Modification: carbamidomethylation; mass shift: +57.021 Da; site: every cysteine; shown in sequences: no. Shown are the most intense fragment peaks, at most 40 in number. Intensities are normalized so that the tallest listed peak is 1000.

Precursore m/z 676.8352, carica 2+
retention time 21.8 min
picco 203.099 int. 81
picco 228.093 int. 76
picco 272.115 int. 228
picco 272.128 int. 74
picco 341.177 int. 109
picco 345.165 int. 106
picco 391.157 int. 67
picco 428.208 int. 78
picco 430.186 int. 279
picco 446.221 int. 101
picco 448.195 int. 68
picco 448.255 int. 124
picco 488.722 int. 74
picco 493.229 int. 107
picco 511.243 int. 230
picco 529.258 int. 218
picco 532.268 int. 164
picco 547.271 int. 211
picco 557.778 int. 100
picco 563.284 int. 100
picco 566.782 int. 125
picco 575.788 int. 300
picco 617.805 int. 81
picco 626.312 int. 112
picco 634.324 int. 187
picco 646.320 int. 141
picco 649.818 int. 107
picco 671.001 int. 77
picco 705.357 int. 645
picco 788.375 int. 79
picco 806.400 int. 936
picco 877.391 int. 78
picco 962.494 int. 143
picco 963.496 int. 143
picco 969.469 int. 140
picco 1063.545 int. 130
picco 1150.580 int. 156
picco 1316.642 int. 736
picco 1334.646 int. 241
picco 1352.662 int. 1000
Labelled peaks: 448.26 = y(4); 563.28 = y(5) +D; 634.32 = y(6) +A; 705.36 = y(7) +A; 806.40 = y(8) +T; 962.49 = y(10) +GV; 1063.55 = y(11) +T; 532.27 = y(11) 2+; 1150.58 = y(12) +S; 575.79 = y(12) 2+; 626.31 = y(13) 2+ +T; 203.10 = b(2) +TT; 448.20 = b(5) +STG; 547.27 = b(6) +V; 566.78 = y(12)-H2O 2+; 617.81 = y(13)-NH3 2+; 272.13 = b(3)-H2O; 430.19 = b(5)-H2O; 529.26 = b(6)-H2O; 1352.66 = parent; 963.50 = y(10) iso1
Suggested sequence: TTSTGVTAADAMVK
Estimated confidence: high, 99%
Error: -7.0 ppm | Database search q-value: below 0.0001 | Neutral mass: 1351.656 Da | Order taken from the database: A11-K14

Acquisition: Protein digestion was performed with trypsin.